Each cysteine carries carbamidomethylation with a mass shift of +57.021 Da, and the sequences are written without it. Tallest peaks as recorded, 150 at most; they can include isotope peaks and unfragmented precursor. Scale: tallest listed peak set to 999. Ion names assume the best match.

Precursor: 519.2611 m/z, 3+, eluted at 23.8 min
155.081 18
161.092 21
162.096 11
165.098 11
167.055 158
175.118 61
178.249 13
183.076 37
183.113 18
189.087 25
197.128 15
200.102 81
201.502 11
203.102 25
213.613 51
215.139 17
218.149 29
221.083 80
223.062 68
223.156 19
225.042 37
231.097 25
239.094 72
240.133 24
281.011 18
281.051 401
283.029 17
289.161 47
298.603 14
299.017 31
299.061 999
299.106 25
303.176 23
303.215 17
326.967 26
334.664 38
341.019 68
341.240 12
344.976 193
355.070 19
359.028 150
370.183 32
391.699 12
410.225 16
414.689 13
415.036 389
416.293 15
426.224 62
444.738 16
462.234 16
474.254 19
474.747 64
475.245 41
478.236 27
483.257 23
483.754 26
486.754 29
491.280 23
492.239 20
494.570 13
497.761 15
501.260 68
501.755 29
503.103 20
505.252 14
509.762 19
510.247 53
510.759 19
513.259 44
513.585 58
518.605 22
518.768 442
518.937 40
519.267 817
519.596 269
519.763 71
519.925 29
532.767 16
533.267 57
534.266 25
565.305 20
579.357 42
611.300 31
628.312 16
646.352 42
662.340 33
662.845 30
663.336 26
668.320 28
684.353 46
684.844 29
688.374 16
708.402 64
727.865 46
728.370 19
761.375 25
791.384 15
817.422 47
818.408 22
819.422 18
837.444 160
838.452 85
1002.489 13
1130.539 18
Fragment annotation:
175.12 → y1 +R
289.16 → y3 +GG
426.22 → y4 +H
213.61 → y4 2+
611.30 → y6 +GQ
668.32 → y7 +G
334.66 → y7 2+
370.18 → y8 2+ +A
532.77 → y11 2+ +PVE
684.35 → y13 2+ +FR
727.87 → y14 2+ +S
189.09 → b2 +TS
688.37 → b6
817.42 → b7 +E
444.74 → b8 2+ +A
1002.49 → b10 +GG
501.76 → b10 2+
1130.54 → b11 +Q
474.25 → b4-H2O
161.09 → a2
513.26 → precursor-H2O 3+
513.59 → precursor-NH3 3+
728.37 → y14 2+ iso1
Plausible peptides:
- TSFRPVEAGGQHGGR (confidence 0.99)
Precursor error: -2.4 ppm
Matched intensity: 11%
Backbone bonds with an ion: 11 of 14
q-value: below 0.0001

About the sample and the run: Species sampled: Cricetulus griseus. Experimental condition: strain: CHO-K1 (monoclonal antibody producing); material: cells; medium: SFM-II; treatment: 37 °C (no shift). Protein cleavage by trypsin. The instrument in this experiment was Orbitrap Eclipse; ions were fragmented by HCD.